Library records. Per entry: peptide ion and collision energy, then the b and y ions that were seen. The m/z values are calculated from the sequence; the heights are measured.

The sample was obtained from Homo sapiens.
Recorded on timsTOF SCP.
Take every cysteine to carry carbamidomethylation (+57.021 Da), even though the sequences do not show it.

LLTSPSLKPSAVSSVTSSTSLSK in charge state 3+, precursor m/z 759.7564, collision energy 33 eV
810.42 : 999 (y8)
975.52 : 612 (y20 2+)
709.37 : 589 (y7)
784.95 : 589 (b16 2+)
227.18 : 567 (b2)
234.14 : 567 (y2)
415.26 : 544 (b4)
434.26 : 539 (y4)
328.22 : 517 (b3)
622.34 : 387 (y6)
641.37 : 298 (b13 2+)
828.46 : 298 (b17 2+)
996.52 : 264 (y10)
909.49 : 191 (y9)

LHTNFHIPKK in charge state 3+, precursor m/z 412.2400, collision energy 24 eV
492.78 : 999 (y8 2+)
251.15 : 688 (b2)
480.76 : 681 (b8 2+)
275.21 : 623 (y2)
372.26 : 616 (y3)
466.24 : 551 (b4)
613.31 : 383 (b5)
750.37 : 318 (b6)
485.34 : 311 (y4)
883.51 : 136 (y7)

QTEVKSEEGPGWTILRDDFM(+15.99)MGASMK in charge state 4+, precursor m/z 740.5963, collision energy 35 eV
466.22 : 999 (b8 2+)
909.42 : 939 (y15 2+)
709.32 : 780 (y12 2+)
1033.42 : 741 (y9)
937.93 : 602 (y16 2+)
365.19 : 596 (y3)
816.38 : 576 (y14 2+)
1014.97 : 562 (y18 2+)
493.24 : 496 (y5)
765.86 : 457 (y13 2+)
918.39 : 377 (y8)
986.46 : 357 (y17 2+)
931.44 : 278 (b8)
1148.44 : 232 (y10)

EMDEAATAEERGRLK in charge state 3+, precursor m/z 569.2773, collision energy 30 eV
601.34 : 999 (y11 2+)
665.86 : 906 (y12 2+)
565.82 : 784 (y10 2+)
723.37 : 500 (y13 2+)
530.30 : 433 (y9 2+)
379.74 : 311 (y6 2+)
479.78 : 305 (y8 2+)
788.89 : 302 (y14 2+)
444.26 : 290 (y7 2+)
629.42 : 273 (y5)
261.09 : 250 (b2)
505.16 : 250 (b4)
758.46 : 136 (y6)

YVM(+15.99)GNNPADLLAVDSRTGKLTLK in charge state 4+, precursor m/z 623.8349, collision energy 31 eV
815.48 : 999 (y15 2+)
644.88 : 919 (y12 2+)
701.42 : 788 (y13 2+)
502.32 : 757 (y9 2+)
695.28 : 596 (b6)
410.17 : 515 (b3)
1118.65 : 335 (y10)
863.37 : 329 (b8)
851.00 : 124 (y16 2+)

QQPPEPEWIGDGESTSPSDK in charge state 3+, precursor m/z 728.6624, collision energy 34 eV
802.86 : 999 (y15 2+)
721.34 : 982 (y7)
1079.45 : 922 (y11)
1192.53 : 879 (y12)
806.37 : 615 (b7)
689.81 : 546 (y13 2+)
992.45 : 538 (b8)
533.26 : 230 (y5)

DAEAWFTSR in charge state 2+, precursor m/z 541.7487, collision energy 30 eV
363.20 : 999 (y3)
510.27 : 878 (y4)
316.11 : 663 (b3)
896.43 : 549 (y7)
387.15 : 478 (b4)
696.35 : 478 (y5)
767.38 : 385 (y6)

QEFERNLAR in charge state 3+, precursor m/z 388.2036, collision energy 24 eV
453.25 : 999 (y7 2+)
379.72 : 798 (y6 2+)
494.75 : 311 (b8 2+)
315.20 : 259 (y5 2+)
517.77 : 237 (y8 2+)
258.11 : 191 (b2)
246.16 : 170 (y2)
359.24 : 138 (y3)
473.28 : 138 (y4)
690.32 : 120 (b5)

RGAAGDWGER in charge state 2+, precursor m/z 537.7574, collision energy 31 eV
547.26 : 999 (y4)
528.25 : 613 (b6)
790.35 : 426 (y7)
719.31 : 367 (y6)
714.33 : 347 (b7)
861.38 : 347 (y8)
771.35 : 301 (b8)
413.23 : 265 (b5)
900.40 : 213 (b9)
361.18 : 210 (y3)
918.41 : 190 (y9)

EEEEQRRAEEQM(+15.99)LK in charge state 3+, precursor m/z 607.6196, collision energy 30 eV
781.33 : 999 (b12 2+)
260.20 : 959 (y2)
259.09 : 942 (b2)
781.88 : 926 (y12 2+)
652.84 : 853 (y10 2+)
510.76 : 845 (y8 2+)
801.34 : 828 (b6)
535.29 : 796 (y4)
579.26 : 763 (b9 2+)
401.17 : 747 (b6 2+)
707.81 : 715 (b11 2+)
793.38 : 690 (y6)
407.23 : 682 (y3)
864.41 : 682 (y7)
1020.51 : 658 (y8)
837.87 : 634 (b13 2+)
517.18 : 495 (b4)
643.78 : 487 (b10 2+)
664.33 : 414 (y5)

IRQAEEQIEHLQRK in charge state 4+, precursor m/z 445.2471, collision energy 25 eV
405.73 : 999 (y6 2+)
398.25 : 594 (b3)
727.37 : 394 (b6)
469.29 : 376 (b4)
341.21 : 368 (y5 2+)
431.27 : 365 (y3)
462.27 : 322 (y7 2+)
544.36 : 298 (y4)
590.83 : 282 (y9 2+)
598.33 : 277 (b5)
681.42 : 232 (y5)
655.35 : 229 (y10 2+)
923.54 : 226 (y7)
484.76 : 210 (b8 2+)
270.19 : 205 (b2)
810.46 : 205 (y6)
526.30 : 186 (y8 2+)
855.43 : 186 (b7)

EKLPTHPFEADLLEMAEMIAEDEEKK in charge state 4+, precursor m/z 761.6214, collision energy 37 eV
569.33 : 999 (b5)
911.96 : 884 (b16 2+)
371.23 : 784 (b3)
810.92 : 745 (b14 2+)
1098.54 : 699 (b19 2+)
833.39 : 692 (y14 2+)
777.36 : 522 (y6)
848.40 : 522 (y7)
706.39 : 330 (b6)

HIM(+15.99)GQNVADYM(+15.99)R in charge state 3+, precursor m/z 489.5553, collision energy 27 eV
671.28 : 999 (y5)
385.68 : 856 (y6 2+)
292.14 : 838 (b5 2+)
485.22 : 677 (y3)
600.24 : 509 (y4)
398.19 : 478 (b3)
770.35 : 472 (y6)
697.31 : 391 (b6)
583.27 : 366 (b5)
455.21 : 304 (b4)

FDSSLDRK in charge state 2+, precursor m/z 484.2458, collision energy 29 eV
820.42 : 999 (y7)
705.39 : 911 (y6)
418.24 : 820 (y3)
618.36 : 580 (y5)
531.32 : 367 (y4)
303.21 : 331 (y2)
263.10 : 324 (b2)
437.17 : 324 (b4)
350.13 : 285 (b3)
821.38 : 237 (b7)